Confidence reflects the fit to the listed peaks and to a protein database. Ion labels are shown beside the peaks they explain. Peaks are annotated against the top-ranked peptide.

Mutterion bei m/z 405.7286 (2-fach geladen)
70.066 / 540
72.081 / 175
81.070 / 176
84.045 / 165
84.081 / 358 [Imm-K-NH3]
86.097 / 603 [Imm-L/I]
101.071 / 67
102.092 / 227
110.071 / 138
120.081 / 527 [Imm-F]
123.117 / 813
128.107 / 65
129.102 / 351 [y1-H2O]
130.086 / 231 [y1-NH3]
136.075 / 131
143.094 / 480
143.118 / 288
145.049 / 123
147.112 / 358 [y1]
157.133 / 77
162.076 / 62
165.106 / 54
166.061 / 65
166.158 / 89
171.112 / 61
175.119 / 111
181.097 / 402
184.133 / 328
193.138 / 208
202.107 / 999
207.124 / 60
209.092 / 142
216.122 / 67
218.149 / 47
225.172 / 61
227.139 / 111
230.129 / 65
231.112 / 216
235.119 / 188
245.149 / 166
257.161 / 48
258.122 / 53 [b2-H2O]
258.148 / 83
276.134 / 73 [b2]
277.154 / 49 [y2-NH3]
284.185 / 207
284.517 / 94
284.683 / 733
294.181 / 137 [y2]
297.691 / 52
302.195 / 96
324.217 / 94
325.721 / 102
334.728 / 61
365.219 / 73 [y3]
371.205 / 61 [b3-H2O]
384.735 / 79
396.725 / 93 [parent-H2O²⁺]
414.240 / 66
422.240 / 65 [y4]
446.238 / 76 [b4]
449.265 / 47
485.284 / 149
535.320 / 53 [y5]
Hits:
1) KM(+15.99)IGAFK 0.90
Modifications: oxidation on M2
Formula: C37H63N9O9S
Calculated mass: 809.4469 Da
Mass error: -5.3 ppm
Matched intensity: 26%
Taxon: Mus musculus
Neutral mass: 809.443 Da
Stretches of unproven order: K1-M2

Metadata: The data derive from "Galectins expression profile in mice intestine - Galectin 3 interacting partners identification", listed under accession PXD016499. Sample from Mus musculus. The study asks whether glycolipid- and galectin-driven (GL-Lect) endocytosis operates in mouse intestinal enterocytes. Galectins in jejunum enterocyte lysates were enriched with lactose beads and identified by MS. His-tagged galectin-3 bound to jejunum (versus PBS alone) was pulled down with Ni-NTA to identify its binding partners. Recorded for this sample: strain: C57BL/6; material: jejunum enterocytes. Protease for the digest: trypsin. The technique used to fragment the peptides was HCD.